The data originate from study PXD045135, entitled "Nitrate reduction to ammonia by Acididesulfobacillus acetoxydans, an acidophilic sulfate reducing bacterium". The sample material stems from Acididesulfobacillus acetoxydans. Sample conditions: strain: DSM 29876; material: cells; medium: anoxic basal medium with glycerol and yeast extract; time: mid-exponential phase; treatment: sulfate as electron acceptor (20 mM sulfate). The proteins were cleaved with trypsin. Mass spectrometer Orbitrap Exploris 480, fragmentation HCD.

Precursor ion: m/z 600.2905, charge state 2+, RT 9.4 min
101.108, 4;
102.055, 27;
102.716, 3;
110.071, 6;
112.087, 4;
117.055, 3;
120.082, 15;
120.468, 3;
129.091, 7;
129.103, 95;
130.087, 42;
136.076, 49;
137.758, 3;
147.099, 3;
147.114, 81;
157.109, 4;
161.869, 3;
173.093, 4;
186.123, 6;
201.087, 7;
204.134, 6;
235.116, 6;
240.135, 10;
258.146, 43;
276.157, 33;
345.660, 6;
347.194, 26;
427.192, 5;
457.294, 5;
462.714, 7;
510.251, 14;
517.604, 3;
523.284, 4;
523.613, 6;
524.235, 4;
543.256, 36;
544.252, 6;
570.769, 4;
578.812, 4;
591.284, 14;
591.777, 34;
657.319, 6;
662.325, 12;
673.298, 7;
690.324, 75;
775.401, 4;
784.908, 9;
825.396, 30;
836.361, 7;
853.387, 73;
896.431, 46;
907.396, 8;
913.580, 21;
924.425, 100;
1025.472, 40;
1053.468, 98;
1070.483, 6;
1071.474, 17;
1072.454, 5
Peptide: REQEFYAEK [very high, 99%]
Modifications: none | Elemental formula: C53H78N14O18 | Calculated monoisotopic mass: 1198.5619 Da | Mass error: +3.8 ppm | Explained intensity: 87% | Bond coverage: 5 of 8 | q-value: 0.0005 | Source protein: CxxC-x17-CxxC domain protein (DEACI_1344, A0A8S0XBB4) | Protein positions: 21-29 | Observed mass: 1198.566 Da | Specificity: one end was not made by the enzyme | Stretches of unproven order: R1-E4
Assignments: 924.425 -> b7; 1053.468 -> b8; 129.103 -> y1-H2O; 147.114 -> y1; 690.324 -> b5; 853.387 -> b6; 136.076 -> Y immonium; 896.431 -> y7-H2O; 258.146 -> y2-H2O; 130.087 -> y1-NH3; 1025.472 -> y8-H2O; 543.256 -> b4; 591.777 -> p-NH3²⁺; 276.157 -> y2; 825.396 -> a6; 102.055 -> E immonium; 347.194 -> y3; 120.082 -> F immonium; 510.251 -> y4; 591.284 -> p-H2O²⁺; 662.325 -> a5; 907.396 -> b7-NH3; 673.298 -> b5-NH3; 462.714 -> b7²⁺; 201.087 -> int AE; 836.361 -> b6-NH3; 657.319 -> y5; 345.660 -> b5²⁺; 427.192 -> b6²⁺; 112.087 -> R-NH3 immonium; 101.108 -> K immonium; 173.093 -> int AE-CO